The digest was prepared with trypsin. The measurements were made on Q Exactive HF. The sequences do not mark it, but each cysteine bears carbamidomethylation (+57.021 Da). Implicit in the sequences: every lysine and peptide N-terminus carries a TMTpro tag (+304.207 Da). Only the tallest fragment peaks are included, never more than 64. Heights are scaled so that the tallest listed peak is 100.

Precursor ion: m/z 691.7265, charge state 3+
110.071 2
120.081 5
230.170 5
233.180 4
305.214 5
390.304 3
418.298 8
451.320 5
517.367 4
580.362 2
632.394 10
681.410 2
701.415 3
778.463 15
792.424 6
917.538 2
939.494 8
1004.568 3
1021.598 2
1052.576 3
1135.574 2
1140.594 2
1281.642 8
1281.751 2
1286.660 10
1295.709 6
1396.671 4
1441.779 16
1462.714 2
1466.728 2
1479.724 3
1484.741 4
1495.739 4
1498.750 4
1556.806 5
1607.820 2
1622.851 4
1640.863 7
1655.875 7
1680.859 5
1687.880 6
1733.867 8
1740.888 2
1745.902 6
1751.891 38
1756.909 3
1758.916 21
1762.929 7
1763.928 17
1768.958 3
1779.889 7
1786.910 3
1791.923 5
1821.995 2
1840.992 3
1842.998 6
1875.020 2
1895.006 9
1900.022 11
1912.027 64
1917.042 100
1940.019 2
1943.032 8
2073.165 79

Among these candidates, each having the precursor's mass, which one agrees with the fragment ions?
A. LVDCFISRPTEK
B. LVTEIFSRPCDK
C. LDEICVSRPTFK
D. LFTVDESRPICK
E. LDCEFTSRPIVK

A.

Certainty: firm
Annotated peaks: immonium F 120.081 | intact tag 305.214 | a1 390.304 | b1 418.298 | y1 451.320 | b2 517.367 | y2 580.362 | b3 632.394 | y3 681.410 | y4 778.463 | b4 792.424 | y5-NH3 917.538 | b5 939.494 | y6-NH3 1004.568 | y6 1021.598 | b6 1052.576 | y8 1281.751 | b8 1295.709 | y9 1441.779 | y10 1556.806 | b11 1622.851 | y11 1655.875 | precursor 2073.165